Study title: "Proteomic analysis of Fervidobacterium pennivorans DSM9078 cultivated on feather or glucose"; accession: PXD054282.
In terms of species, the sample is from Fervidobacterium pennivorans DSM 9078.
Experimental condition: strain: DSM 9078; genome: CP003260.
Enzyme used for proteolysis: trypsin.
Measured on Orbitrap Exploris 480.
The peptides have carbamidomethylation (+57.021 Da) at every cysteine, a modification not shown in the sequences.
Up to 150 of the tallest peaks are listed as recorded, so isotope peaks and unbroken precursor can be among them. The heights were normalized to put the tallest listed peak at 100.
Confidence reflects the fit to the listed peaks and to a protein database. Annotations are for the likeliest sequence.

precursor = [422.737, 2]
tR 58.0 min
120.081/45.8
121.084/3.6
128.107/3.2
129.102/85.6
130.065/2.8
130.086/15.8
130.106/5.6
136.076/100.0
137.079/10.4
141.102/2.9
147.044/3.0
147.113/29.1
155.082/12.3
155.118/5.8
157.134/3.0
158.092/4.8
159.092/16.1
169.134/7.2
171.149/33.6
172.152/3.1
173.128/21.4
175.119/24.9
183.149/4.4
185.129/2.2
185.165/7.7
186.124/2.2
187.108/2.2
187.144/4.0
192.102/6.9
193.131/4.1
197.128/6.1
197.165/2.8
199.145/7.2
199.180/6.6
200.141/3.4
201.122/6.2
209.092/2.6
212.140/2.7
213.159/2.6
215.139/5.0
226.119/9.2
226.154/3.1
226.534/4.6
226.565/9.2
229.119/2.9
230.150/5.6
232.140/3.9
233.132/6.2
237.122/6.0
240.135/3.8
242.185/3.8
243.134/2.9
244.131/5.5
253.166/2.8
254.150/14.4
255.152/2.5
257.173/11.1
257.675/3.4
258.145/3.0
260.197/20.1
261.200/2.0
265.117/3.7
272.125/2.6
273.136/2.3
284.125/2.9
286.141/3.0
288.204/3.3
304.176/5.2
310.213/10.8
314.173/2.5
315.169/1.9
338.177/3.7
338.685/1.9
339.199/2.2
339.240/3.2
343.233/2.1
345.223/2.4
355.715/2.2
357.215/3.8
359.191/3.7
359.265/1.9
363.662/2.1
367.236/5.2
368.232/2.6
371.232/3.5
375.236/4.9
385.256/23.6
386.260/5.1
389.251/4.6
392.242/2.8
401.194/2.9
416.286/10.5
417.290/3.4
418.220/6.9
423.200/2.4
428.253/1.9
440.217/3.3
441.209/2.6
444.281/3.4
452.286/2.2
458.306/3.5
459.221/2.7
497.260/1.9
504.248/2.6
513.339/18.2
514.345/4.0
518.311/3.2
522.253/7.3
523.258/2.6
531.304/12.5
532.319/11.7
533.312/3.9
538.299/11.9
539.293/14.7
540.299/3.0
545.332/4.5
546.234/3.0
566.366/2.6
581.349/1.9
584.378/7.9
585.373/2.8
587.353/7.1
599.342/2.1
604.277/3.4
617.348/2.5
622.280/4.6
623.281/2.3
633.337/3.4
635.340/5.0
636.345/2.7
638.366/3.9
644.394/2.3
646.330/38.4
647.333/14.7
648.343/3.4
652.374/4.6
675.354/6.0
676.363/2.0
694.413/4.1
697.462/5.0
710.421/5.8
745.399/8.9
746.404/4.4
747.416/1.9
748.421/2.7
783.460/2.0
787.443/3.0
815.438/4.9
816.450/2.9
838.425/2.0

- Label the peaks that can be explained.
  y1 = 175.12 | y2 = 232.14 | y3 = 418.22 | y4 = 531.30 | y5 = 646.33 | y6 = 745.40 | b2 = 199.15 | b3 = 314.17 | y1-NH3 = 158.09 | y3-NH3 = 401.19 | a2 = 171.15 | immonium W = 159.09 | a2 isotope = 172.15 | y5 isotope = 647.33 | y6 isotope = 746.40

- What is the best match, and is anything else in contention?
  VVDLWGR
Est. probability: 99%
Runners-up: none

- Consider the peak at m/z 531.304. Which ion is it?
  Assignment for m/z 531.304: y4, i.e. the last 4 residues (LWGR), charge 1+.

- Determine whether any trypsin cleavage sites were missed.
  The peptide contains none.

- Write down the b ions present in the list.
  b2 and b3.

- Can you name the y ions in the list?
  y1, y2, y3, y4, y5 and y6.